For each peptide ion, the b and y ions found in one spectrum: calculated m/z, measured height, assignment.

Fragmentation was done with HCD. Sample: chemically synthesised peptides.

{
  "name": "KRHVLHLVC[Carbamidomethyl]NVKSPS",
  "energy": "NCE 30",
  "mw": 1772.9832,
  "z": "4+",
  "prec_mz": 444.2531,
  "data": {"983.626": [11, "b8"], "884.558": [26, "b7"], "791.372": [79, "y7"], "771.474": [32, "b6"], "742.935": [59, "b12²⁺"], "678.888": [350, "b11²⁺"], "634.415": [67, "b5"], "631.341": [64, "y6"], "629.354": [572, "b10²⁺"], "572.332": [256, "b9²⁺"], "556.987": [41, "b14³⁺"], "524.637": [648, "b13³⁺"], "521.331": [26, "b4"], "517.298": [91, "y5"], "495.626": [18, "b12³⁺"], "492.317": [637, "b8²⁺"], "452.928": [23, "b11³⁺"], "442.783": [999, "b7²⁺"], "422.262": [14, "b3"], "419.905": [51, "b10³⁺"], "418.230": [449, "y4"], "396.189": [39, "y7²⁺"], "386.240": [690, "b6²⁺"], "381.890": [115, "b9³⁺"], "328.547": [100, "b8³⁺"], "317.711": [24, "b5²⁺"], "295.524": [56, "b7³⁺"], "290.135": [146, "y3"], "285.203": [16, "b2"], "261.169": [17, "b4²⁺"], "259.153": [18, "y5²⁺"], "257.829": [15, "b6³⁺"], "211.635": [13, "b3²⁺"], "203.103": [426, "y2"], "106.050": [84, "y1"]}
}

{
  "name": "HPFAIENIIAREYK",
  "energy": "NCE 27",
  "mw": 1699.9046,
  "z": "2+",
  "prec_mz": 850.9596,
  "data": {"1563.853": [78, "y13"], "1466.800": [481, "y12"], "1391.743": [22, "b12"], "1319.732": [180, "y11"], "1262.700": [15, "b11"], "1248.695": [71, "y10"], "1135.611": [95, "y9"], "1106.599": [16, "b10"], "1035.562": [20, "b9"], "1006.568": [86, "y8"], "922.478": [16, "b8"], "892.525": [28, "y7"], "782.430": [999, "y13²⁺"], "779.441": [55, "y6"], "777.907": [362, "b13²⁺"], "733.904": [134, "y12²⁺"], "696.375": [79, "b12²⁺"], "695.351": [34, "b6"], "666.357": [43, "y5"], "660.370": [17, "y11²⁺"], "631.854": [13, "b11²⁺"], "624.851": [9, "y10²⁺"], "595.320": [25, "y4"], "566.309": [39, "b5"], "453.224": [38, "b4"], "439.219": [20, "y3"], "382.187": [33, "b3"], "310.176": [58, "y2"], "235.119": [899, "b2"], "147.113": [19, "y1"]}
}

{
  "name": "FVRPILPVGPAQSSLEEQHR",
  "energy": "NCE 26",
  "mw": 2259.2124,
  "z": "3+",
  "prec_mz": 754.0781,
  "data": {"1338.640": [175, "y12"], "1281.618": [143, "y11"], "1275.757": [76, "b12"], "1184.565": [130, "y10"], "1147.699": [193, "b11"], "1113.528": [333, "y9"], "1043.558": [86, "b19²⁺"], "1007.545": [30, "y18²⁺"], "985.470": [871, "y8"], "979.609": [985, "b9"], "929.495": [79, "y17²⁺"], "922.587": [844, "b8"], "898.438": [486, "y7"], "846.478": [78, "b16²⁺"], "824.426": [54, "y15²⁺"], "811.406": [289, "y6"], "781.956": [43, "b15²⁺"], "767.884": [435, "y14²⁺"], "726.466": [999, "b6"], "725.414": [46, "b14²⁺"], "698.322": [435, "y5"], "681.898": [226, "b13²⁺"], "669.823": [794, "y12²⁺"], "641.313": [764, "y11²⁺"], "638.382": [121, "b12²⁺"], "613.382": [99, "b5"], "592.786": [36, "y10²⁺"], "574.353": [162, "b11²⁺"], "569.279": [249, "y4"], "557.268": [175, "y9²⁺"], "538.834": [198, "b10²⁺"], "493.239": [203, "y8²⁺"], "490.308": [233, "b9²⁺"], "461.797": [31, "b8²⁺"], "449.723": [80, "y7²⁺"], "440.236": [120, "y3"], "412.263": [387, "b7²⁺"], "406.206": [40, "y6²⁺"], "403.245": [203, "b3"], "363.737": [30, "b6²⁺"], "312.178": [148, "y2"], "175.119": [167, "y1"]}
}

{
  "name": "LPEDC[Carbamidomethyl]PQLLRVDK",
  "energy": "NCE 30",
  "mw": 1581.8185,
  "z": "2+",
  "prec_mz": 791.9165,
  "data": {"1469.742": [24, "y12"], "1436.720": [19, "b12"], "1372.689": [109, "y11"], "1321.693": [8, "b11"], "1243.646": [111, "y10"], "1222.625": [14, "b10"], "1128.619": [169, "y9"], "1066.524": [18, "b9"], "968.589": [371, "y8"], "953.440": [31, "b8"], "871.536": [25, "y7"], "743.477": [61, "y6"], "735.375": [999, "y12²⁺"], "718.864": [108, "b12²⁺"], "686.848": [94, "y11²⁺"], "661.350": [20, "b11²⁺"], "630.393": [63, "y5"], "622.327": [59, "y10²⁺"], "615.244": [80, "b5"], "611.816": [31, "b10²⁺"], "564.813": [88, "y9²⁺"], "517.309": [101, "y4"], "484.798": [13, "y8²⁺"], "455.214": [125, "b4"], "361.208": [32, "y3"], "340.187": [50, "b3"], "262.140": [35, "y2"], "211.144": [75, "b2"], "147.113": [36, "y1"]}
}

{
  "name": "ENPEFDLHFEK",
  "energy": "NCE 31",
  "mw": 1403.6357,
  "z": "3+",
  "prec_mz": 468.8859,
  "data": {"1064.505": [480, "y8"], "935.462": [778, "y7"], "788.394": [378, "y6"], "673.367": [375, "y5"], "638.304": [14, "y10²⁺"], "581.282": [999, "y9²⁺"], "560.283": [453, "y4"], "532.756": [134, "y8²⁺"], "468.235": [371, "y7²⁺"], "423.224": [586, "y3"], "394.701": [116, "y6²⁺"], "337.187": [533, "y5²⁺"], "280.645": [200, "y4²⁺"], "276.155": [154, "y2"], "244.093": [250, "b2"], "147.113": [333, "y1"]}
}

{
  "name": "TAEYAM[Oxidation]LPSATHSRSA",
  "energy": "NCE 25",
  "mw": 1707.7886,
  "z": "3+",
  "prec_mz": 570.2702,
  "data": {"1244.605": [7, "y12"], "1173.568": [9, "y11"], "1026.533": [55, "y10"], "913.449": [456, "y9"], "816.396": [43, "y8"], "804.378": [104, "y15²⁺"], "796.355": [16, "b7"], "768.859": [999, "y14²⁺"], "729.364": [24, "y7"], "704.338": [867, "y13²⁺"], "683.271": [27, "b6"], "658.327": [67, "y6"], "645.295": [5, "b12²⁺"], "622.806": [879, "y12²⁺"], "587.288": [418, "y11²⁺"], "557.279": [72, "y5"], "536.235": [38, "b5"], "513.770": [304, "y10²⁺"], "465.198": [72, "b4"], "457.228": [566, "y9²⁺"], "420.220": [55, "y4"], "408.702": [34, "y8²⁺"], "365.186": [9, "y7²⁺"], "333.188": [12, "y3"], "329.667": [21, "y6²⁺"], "302.135": [408, "b3"], "279.143": [25, "y5²⁺"], "173.092": [808, "b2"]}
}

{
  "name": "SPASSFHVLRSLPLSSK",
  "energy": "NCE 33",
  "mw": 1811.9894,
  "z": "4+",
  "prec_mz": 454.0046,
  "data": {"814.960": [216, "y15²⁺"], "779.441": [498, "y14²⁺"], "746.917": [76, "b14²⁺"], "735.925": [448, "y13²⁺"], "692.409": [364, "y12²⁺"], "644.398": [94, "y6"], "618.875": [571, "y11²⁺"], "575.993": [130, "y16³⁺"], "550.345": [992, "y10²⁺"], "543.642": [552, "y15³⁺"], "541.791": [68, "b10²⁺"], "531.314": [539, "y5"], "519.963": [665, "y14³⁺"], "500.811": [385, "y9²⁺"], "498.281": [78, "b14³⁺"], "490.952": [283, "y13³⁺"], "461.942": [140, "y12³⁺"], "444.269": [102, "y8²⁺"], "434.261": [117, "y4"], "428.235": [105, "b12³⁺"], "412.919": [211, "y11³⁺"], "343.161": [52, "b4"], "321.177": [426, "y3"], "266.160": [124, "y5²⁺"], "256.129": [106, "b3"], "234.145": [354, "y2"], "185.092": [335, "b2"], "147.113": [999, "y1"]}
}

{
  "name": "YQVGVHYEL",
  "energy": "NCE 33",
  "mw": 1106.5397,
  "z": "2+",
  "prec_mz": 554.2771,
  "data": {"976.452": [14, "b8"], "944.484": [37, "y8"], "847.410": [23, "b7"], "816.425": [583, "y7"], "717.357": [324, "y6"], "684.346": [83, "b6"], "660.335": [56, "y5"], "561.267": [535, "y4"], "547.287": [12, "b5"], "448.219": [10, "b4"], "424.208": [54, "b7²⁺"], "424.208": [54, "y3"], "391.198": [52, "b3"], "342.677": [25, "b6²⁺"], "292.129": [999, "b2"], "261.145": [21, "y2"], "132.102": [91, "y1"]}
}

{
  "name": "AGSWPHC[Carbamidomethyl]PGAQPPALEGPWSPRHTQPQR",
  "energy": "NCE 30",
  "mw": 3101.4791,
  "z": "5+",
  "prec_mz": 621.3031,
  "data": {"1149.489": [80, "b11"], "1021.431": [78, "b10"], "977.506": [42, "y17²⁺"], "950.394": [19, "b9"], "928.979": [112, "y16²⁺"], "880.453": [80, "y15²⁺"], "844.934": [99, "y14²⁺"], "796.320": [34, "b7"], "788.392": [155, "y13²⁺"], "764.362": [18, "b15²⁺"], "723.871": [244, "y12²⁺"], "707.820": [25, "b14²⁺"], "695.360": [147, "y11²⁺"], "652.006": [999, "y17³⁺"], "646.834": [69, "y10²⁺"], "636.289": [15, "b6"], "623.775": [20, "b12²⁺"], "619.655": [252, "y16³⁺"], "587.304": [17, "y15³⁺"], "575.248": [108, "b11²⁺"], "563.625": [16, "y14³⁺"], "553.794": [77, "y9²⁺"], "528.289": [8, "y4"], "525.931": [17, "y13³⁺"], "511.219": [47, "b10²⁺"], "510.278": [68, "y8²⁺"], "482.916": [68, "y12³⁺"], "475.701": [19, "b9²⁺"], "463.909": [70, "y11³⁺"], "447.190": [5, "b8²⁺"], "402.177": [13, "b4"], "400.230": [46, "y3"], "369.532": [5, "y9³⁺"], "340.521": [5, "y8³⁺"], "315.172": [6, "y5²⁺"], "303.178": [6, "y2"], "216.098": [27, "b3"], "200.619": [6, "y3²⁺"], "175.119": [30, "y1"], "129.066": [39, "b2"]}
}

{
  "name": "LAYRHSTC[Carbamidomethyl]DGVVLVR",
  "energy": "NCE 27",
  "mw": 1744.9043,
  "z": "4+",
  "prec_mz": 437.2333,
  "data": {"1161.511": [27, "b10"], "989.462": [6, "b8"], "829.432": [11, "b7"], "728.384": [22, "b6"], "680.327": [11, "b12²⁺"], "641.352": [25, "b5"], "630.793": [228, "b11²⁺"], "585.408": [20, "y5"], "581.259": [999, "b10²⁺"], "552.748": [181, "b9²⁺"], "504.293": [8, "b4"], "495.235": [36, "b8²⁺"], "486.340": [534, "y4"], "387.842": [23, "b10³⁺"], "387.271": [562, "y3"], "368.835": [48, "b9³⁺"], "364.696": [9, "b6²⁺"], "274.187": [202, "y2"], "243.674": [77, "y4²⁺"], "194.139": [29, "y3²⁺"], "185.128": [23, "b2"], "175.119": [87, "y1"]}
}

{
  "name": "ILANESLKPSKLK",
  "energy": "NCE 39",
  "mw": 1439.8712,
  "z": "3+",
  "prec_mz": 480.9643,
  "data": {"1029.630": [125, "y9"], "900.588": [264, "y8"], "813.556": [186, "y7"], "700.472": [247, "y6"], "628.330": [84, "b6"], "607.859": [478, "y11²⁺"], "572.377": [999, "y5"], "475.324": [110, "y4"], "388.292": [67, "y3"], "260.197": [432, "y2"], "227.175": [206, "b2"], "147.113": [873, "y1"]}
}

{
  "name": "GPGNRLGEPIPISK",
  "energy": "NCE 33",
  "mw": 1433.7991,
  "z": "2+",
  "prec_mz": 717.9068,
  "data": {"1288.701": [35, "b13"], "1280.732": [10, "y12"], "1201.669": [153, "b12"], "1088.585": [8, "b11"], "991.532": [892, "b10"], "953.567": [12, "y9"], "878.448": [66, "b9"], "840.483": [12, "y8"], "781.395": [314, "b8"], "689.396": [13, "y13²⁺"], "654.419": [58, "y6"], "652.353": [29, "b7"], "644.854": [18, "b13²⁺"], "640.870": [5, "y12²⁺"], "601.338": [26, "b12²⁺"], "595.331": [25, "b6"], "557.366": [12, "y5"], "544.796": [204, "b11²⁺"], "496.270": [146, "b10²⁺"], "444.282": [999, "y4"], "439.728": [261, "b9²⁺"], "391.201": [43, "b8²⁺"], "347.229": [59, "y3"], "326.146": [8, "b4"], "234.145": [761, "y2"], "212.103": [5, "b3"], "155.081": [21, "b2"], "147.113": [107, "y1"]}
}

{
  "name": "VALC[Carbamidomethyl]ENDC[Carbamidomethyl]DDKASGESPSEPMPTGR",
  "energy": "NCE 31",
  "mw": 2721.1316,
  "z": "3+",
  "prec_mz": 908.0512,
  "data": {"1751.685": [17, "b16"], "1645.749": [14, "y16"], "1530.722": [24, "y15"], "1402.627": [135, "y14"], "1391.557": [24, "b12"], "1331.590": [183, "y13"], "1312.039": [35, "y24²⁺"], "1276.520": [86, "y23²⁺"], "1244.558": [138, "y12"], "1219.978": [172, "y22²⁺"], "1192.425": [30, "b10"], "1187.536": [50, "y11"], "1139.963": [143, "y21²⁺"], "1075.442": [136, "y20²⁺"], "1058.494": [288, "y10"], "1018.420": [76, "y19²⁺"], "971.461": [635, "y9"], "960.907": [90, "y18²⁺"], "880.891": [16, "y17²⁺"], "874.409": [197, "y8"], "823.378": [34, "y16²⁺"], "802.340": [31, "b7"], "787.377": [131, "y7"], "765.865": [56, "y15²⁺"], "687.313": [17, "b6"], "658.334": [999, "y6"], "573.270": [31, "b5"], "561.281": [63, "y5"], "529.750": [57, "y10²⁺"], "486.234": [238, "y9²⁺"], "444.228": [40, "b4"], "430.241": [398, "y4"], "333.188": [22, "y3"], "329.671": [74, "y6²⁺"], "284.197": [137, "b3"], "232.140": [29, "y2"], "215.624": [15, "y4²⁺"], "175.119": [38, "y1"], "171.113": [410, "b2"]}
}

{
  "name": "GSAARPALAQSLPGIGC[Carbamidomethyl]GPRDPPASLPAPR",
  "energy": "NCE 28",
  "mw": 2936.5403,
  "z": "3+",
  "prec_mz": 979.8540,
  "data": {"1390.780": [27, "b15"], "1333.695": [39, "b28²⁺"], "1277.696": [35, "b14"], "1249.650": [89, "b26²⁺"], "1248.163": [145, "y25²⁺"], "1193.108": [24, "b25²⁺"], "1164.118": [24, "y23²⁺"], "1123.622": [66, "b12"], "1107.576": [31, "y22²⁺"], "1072.057": [18, "y21²⁺"], "1020.547": [14, "y10"], "1017.021": [999, "b21²⁺"], "1010.538": [26, "b11"], "1008.028": [41, "y20²⁺"], "964.512": [32, "y19²⁺"], "959.507": [45, "b20²⁺"], "923.506": [23, "b10"], "907.970": [60, "y18²⁺"], "905.520": [823, "y9"], "795.447": [9, "b9"], "724.410": [10, "b8"], "724.404": [10, "b16²⁺"], "665.865": [16, "y13²⁺"], "637.354": [19, "y12²⁺"], "505.773": [15, "b11²⁺"], "462.257": [14, "b10²⁺"], "453.264": [19, "y9²⁺"], "443.236": [123, "b5"], "440.262": [63, "y4"], "287.135": [21, "b4"], "272.172": [35, "y2"], "216.098": [19, "b3"], "175.119": [37, "y1"]}
}